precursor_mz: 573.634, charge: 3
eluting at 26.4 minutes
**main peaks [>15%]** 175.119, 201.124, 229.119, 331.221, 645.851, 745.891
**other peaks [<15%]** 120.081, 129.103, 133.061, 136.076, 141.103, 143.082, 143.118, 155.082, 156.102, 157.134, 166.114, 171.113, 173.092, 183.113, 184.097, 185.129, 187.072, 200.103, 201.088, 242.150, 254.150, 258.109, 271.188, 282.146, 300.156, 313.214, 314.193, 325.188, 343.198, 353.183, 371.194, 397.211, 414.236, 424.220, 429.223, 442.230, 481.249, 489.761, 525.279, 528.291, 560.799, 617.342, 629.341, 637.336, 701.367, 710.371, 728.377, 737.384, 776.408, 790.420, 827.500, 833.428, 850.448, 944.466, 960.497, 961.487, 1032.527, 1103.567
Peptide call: DIAEGLAAQGFTVDRR
Est. probability: 99%
Modified residues: none | Intensity explained: 85% | Precursor neutral mass: 1717.880 Da | Order not fixed by the main ion series: D1-I2, G10-D14
Interpreted peaks: imm(F) (120.08), int. AA (143.08), int. GL-CO (143.12), int. IA-CO (157.13), y2^2 (166.11), int. GL (171.11), int. AE-CO (173.09), y1 (175.12), int. IA (185.13), int. EG (187.07), int. AQ (200.10), int. AE (201.09), a2 (201.12), b2 (229.12), int. GLA (242.15), int. AEG (258.11), b3-H2O (282.15), b3 (300.16), y2-NH3 (314.19), y2 (331.22), int. IAEG (371.19), y3-NH3 (429.22), y8-NH3^2 (481.25), y8^2 (489.76), y9^2 (525.28), y4-NH3 (528.29), y10^2 (560.80), y11^2 (617.34), y5-NH3 (629.34), y12-NH3^2 (637.34), y12^2 (645.85), y13-H2O^2 (701.37), y13^2 (710.37), y14-NH3^2 (737.38), y14^2 (745.89), y6-NH3 (776.41), y7-NH3 (833.43), y7 (850.45), y8-H2O (960.50), y8-NH3 (961.49), y9-NH3 (1032.53), y10-NH3 (1103.57)

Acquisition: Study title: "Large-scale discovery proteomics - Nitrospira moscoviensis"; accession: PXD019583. Source organism: Nitrospira moscoviensis. The sample: strain: M-1; genome: NZ_CP011801.1; material: cells; medium: NOB mineral salts medium with nitrite; setting: membrane bioreactor, steady state; extract: membrane protein fraction (DDM solubilised). Cleavage enzyme: trypsin. The instrument was Q Exactive.